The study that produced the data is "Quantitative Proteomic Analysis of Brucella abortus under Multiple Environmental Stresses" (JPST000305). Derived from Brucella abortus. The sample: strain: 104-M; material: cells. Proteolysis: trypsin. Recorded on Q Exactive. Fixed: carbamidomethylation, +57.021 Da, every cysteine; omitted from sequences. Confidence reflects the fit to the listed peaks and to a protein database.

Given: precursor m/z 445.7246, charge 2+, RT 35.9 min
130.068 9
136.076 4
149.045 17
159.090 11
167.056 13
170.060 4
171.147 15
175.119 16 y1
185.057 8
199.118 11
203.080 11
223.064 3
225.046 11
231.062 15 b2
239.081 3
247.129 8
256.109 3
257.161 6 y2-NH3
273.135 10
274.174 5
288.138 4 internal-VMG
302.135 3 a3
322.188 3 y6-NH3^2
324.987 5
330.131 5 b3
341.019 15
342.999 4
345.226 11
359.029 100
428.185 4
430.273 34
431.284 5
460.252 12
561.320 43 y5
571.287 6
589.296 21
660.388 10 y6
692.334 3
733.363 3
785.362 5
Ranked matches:
- DDVMGVVR: 0.99
Chemical formula: C36H63N11O13S; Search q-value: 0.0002; From protein: Chaperone protein ClpB (clpB, Q57B27); Taxon: Brucella abortus; Order taken from the database: M4-V7